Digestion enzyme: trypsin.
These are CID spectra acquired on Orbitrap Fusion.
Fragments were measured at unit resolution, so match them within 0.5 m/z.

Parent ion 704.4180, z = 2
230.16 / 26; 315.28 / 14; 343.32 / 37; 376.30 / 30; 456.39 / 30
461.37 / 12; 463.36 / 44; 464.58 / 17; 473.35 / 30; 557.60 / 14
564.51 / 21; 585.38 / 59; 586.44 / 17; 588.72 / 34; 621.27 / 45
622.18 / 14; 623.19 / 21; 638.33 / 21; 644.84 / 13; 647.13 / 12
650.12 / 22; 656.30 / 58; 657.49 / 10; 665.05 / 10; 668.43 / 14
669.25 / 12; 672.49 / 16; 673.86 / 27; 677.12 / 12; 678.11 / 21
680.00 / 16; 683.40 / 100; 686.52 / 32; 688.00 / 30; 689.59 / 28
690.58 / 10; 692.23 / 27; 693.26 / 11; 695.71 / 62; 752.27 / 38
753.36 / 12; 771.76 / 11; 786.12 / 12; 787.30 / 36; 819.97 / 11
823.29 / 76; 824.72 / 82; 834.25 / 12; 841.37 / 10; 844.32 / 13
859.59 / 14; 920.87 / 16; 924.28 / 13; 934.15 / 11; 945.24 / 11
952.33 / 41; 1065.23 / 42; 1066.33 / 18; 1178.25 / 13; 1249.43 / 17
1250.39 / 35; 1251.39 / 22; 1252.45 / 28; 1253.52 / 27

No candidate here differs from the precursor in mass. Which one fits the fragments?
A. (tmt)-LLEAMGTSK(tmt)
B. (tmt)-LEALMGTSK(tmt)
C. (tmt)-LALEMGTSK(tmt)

(tmt)-LLEAMGTSK(tmt), listed as A.

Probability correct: 99%
What each peak is:
376.30	y1
463.36	y2
621.27	y4
752.27	y5
823.29	y6
952.33	y7
1065.23	y8
343.32	b1
456.39	b2
585.38	b3
656.30	b4
787.30	b5
844.32	b6
945.24	b7
638.33	b4-H2O
315.28	a1
695.71	prec-H2O²⁺
586.44	b3 M+1
622.18	y4 M+1
657.49	b4 M+1
753.36	y5 M+1
1066.33	y8 M+1